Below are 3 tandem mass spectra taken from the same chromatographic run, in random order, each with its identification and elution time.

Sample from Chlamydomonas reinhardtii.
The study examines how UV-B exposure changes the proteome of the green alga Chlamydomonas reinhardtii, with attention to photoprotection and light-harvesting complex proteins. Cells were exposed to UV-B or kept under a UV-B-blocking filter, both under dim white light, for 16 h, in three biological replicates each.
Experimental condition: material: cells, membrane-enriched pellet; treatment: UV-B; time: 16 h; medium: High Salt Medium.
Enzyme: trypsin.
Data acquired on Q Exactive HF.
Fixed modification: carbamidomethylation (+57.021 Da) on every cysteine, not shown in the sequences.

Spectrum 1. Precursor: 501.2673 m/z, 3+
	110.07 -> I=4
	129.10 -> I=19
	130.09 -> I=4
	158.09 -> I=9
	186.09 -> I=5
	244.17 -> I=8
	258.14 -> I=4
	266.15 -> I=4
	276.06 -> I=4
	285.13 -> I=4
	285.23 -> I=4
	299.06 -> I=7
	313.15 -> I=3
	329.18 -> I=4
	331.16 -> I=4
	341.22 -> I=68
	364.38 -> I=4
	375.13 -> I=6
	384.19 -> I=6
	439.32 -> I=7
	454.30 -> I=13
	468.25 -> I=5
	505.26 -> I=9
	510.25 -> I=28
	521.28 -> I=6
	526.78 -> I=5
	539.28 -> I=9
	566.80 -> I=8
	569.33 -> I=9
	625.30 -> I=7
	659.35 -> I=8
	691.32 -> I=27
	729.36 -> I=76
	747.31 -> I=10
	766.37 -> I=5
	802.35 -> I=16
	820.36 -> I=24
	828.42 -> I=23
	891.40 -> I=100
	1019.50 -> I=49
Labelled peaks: 505.26 -> y(5); 691.32 -> y(7) +GE; 820.36 -> y(8) +E; 891.40 -> y(9) +A; 1019.50 -> y(10) +K; 510.25 -> y(10)++; 566.80 -> y(11)++ +I; 186.09 -> b(2) +NA; 129.10 -> y(1)-H2O; 130.09 -> y(1)-NH3; 802.35 -> y(8)-H2O; 158.09 -> a(2)
Rank 1: NAAIIKAEGESEAAK (prob. 99%)
Probable second peptide in the scan: SSVCDIPPK, charge 2, m/z 501.75; its peaks: 244.17 -> y(2); 341.22 -> y(3); 454.30 -> y(4); 569.33 -> y(5); 729.36 -> y(6); 828.42 -> y(7)
RT: 12.4 min

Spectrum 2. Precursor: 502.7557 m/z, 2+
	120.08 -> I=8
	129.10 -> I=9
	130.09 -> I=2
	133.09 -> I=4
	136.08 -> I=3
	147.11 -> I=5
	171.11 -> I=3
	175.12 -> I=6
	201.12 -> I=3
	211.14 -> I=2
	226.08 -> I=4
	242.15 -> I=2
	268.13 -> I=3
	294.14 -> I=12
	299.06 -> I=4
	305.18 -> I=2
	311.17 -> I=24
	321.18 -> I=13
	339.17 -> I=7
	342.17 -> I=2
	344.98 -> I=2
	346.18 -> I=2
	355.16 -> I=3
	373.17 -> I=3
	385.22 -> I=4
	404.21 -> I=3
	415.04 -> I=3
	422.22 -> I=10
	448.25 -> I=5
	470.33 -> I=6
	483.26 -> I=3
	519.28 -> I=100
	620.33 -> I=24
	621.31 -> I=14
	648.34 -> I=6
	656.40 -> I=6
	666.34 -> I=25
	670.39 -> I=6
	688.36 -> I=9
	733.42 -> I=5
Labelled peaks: 147.11 -> y(1) +K; 321.18 -> y(3) +SS; 422.22 -> y(4) +T; 519.28 -> y(5) +P; 666.34 -> y(6) +F; 226.08 -> b(2) +(-17.03)-QN; 339.17 -> b(3) +I; 129.10 -> y(1)-H2O; 130.09 -> y(1)-NH3; 404.21 -> y(4)-H2O; 648.34 -> y(6)-H2O; 311.17 -> a(3); 346.18 -> internal FPT; 373.17 -> internal PTSS; 120.08 -> F immonium
Rank 1: (-17.03)-QNIFPTSSK (prob. 99%)
RT: 30.4 min

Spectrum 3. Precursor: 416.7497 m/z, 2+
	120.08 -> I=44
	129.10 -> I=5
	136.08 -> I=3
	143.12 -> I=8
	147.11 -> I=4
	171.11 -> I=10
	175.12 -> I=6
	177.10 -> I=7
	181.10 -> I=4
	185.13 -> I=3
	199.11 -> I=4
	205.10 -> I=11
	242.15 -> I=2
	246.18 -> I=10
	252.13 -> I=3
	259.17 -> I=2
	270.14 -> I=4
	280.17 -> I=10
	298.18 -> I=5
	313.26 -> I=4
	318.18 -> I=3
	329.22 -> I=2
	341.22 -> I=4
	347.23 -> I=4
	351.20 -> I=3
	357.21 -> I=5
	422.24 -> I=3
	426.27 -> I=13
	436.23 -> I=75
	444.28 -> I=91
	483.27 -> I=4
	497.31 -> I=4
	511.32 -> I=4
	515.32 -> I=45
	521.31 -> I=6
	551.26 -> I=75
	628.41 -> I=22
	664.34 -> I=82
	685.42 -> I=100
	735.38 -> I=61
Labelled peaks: 147.11 -> y(1) +K; 246.18 -> y(2) +V; 347.23 -> y(3) +T; 444.28 -> y(4) +P; 515.32 -> y(5) +A; 628.41 -> y(6) +L; 685.42 -> y(7) +G; 205.10 -> b(2) +FG; 318.18 -> b(3) +L; 129.10 -> y(1)-H2O; 329.22 -> y(3)-H2O; 426.27 -> y(4)-H2O; 497.31 -> y(5)-H2O; 177.10 -> a(2); 143.12 -> internal GL-CO; 171.11 -> internal GL; 181.10 -> internal PT-H2O; 185.13 -> internal LA; 199.11 -> internal PT; 242.15 -> internal GLA; 252.13 -> internal APT-H2O; 270.14 -> internal APT; 280.17 -> internal PTV-H2O; 298.18 -> internal PTV; 120.08 -> F immonium
Rank 1: FGLAPTVK (prob. 99%)
RT: 22.4 min